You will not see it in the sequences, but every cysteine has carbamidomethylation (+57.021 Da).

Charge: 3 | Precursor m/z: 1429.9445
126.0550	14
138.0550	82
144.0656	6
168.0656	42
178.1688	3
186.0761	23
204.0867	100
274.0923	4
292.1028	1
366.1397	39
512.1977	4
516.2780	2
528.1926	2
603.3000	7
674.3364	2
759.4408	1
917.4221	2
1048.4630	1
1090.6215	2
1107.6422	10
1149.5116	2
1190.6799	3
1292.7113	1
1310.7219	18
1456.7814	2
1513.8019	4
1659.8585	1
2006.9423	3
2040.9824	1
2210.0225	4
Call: AVISMLNETMNEAPEETK with an N-glycan of about 2280 Da, composition not settled, taking the precursor as the M+1 isotope peak 90%
Peak identities: 603.3000 is y(5); 674.3364 is y(6); 917.4221 is y(8); 1048.4630 is y(9); 1149.5116 is y(10); 138.0550 is ox HexNAc fragment; 144.0656 is ox HexNAc fragment; 168.0656 is ox HexNAc-2H2O; 186.0761 is ox HexNAc-H2O; 204.0867 is ox HexNAc; 366.1397 is ox HexHexNAc; 512.1977 is ox HexHexNAcFuc; 528.1926 is ox Hex2HexNAc; 2006.9423 is Y0; 2210.0225 is Y1

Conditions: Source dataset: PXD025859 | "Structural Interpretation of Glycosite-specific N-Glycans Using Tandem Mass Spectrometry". The sample: organism: Mus musculus; material: brain; treatment: untreated; extract: C18 desalting, MAX then HILIC glycopeptide enrichment. The protease used was trypsin. Spectra from Orbitrap Fusion Lumos, fragmentation method HCD.